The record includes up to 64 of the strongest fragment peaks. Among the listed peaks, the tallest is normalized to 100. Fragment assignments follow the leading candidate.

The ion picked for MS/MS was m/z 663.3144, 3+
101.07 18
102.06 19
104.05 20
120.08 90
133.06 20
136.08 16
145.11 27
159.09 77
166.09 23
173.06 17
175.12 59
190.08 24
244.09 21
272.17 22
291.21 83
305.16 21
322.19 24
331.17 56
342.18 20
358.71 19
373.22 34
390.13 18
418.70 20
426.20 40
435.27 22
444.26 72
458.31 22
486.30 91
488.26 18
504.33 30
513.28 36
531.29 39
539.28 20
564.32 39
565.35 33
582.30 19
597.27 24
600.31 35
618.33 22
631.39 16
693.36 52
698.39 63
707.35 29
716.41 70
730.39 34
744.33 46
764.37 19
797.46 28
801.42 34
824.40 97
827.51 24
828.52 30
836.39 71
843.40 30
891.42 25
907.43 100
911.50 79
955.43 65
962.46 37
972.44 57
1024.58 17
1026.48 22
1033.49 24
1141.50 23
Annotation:
  175.12 y(1) +R
  322.19 y(2) +F
  435.27 y(3) +I
  564.32 y(4) +E
  693.36 y(5) +E
  824.40 y(6) +M
  955.43 y(7) +M
  1026.48 y(8) +A
  1141.50 y(9) +D
  331.17 b(2) +[+144.1021]-GE
  444.26 b(3) +I
  531.29 b(4) +S
  618.33 b(5) +S
  962.46 b(8) +TQD
  1033.49 b(9) +A
  305.16 y(2)-NH3
  513.28 b(4)-H2O
  600.31 b(5)-H2O
  390.13 int. MEE
  101.07 imm. Q
  102.06 imm. E
  104.05 imm. M
  120.08 imm. F
  145.11 tag ion
Shortlist:
1. [+144.1021]-GEISSTQDAMMEEIFR (99%)
Molecular formula: C80[13C]3H134N21[15N]O30S2
Precursor mass error: +3.3 ppm
Share of listed intensity explained: 39%
Cleavages seen: 13 of 15
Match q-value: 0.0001
Source protein: Bleomycin hydrolase (Blmh, Q8R016)
Taxon: Mus musculus
Precursor neutral mass: 1986.921 Da

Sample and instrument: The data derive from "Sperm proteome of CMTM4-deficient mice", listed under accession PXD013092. Species sampled: Mus musculus. Sample details: material: sperm; itraq mix: Cmtm4 knockout and wild type. The proteins underwent trypsin digestion. The mass spectrometer used for acquisition was Q Exactive.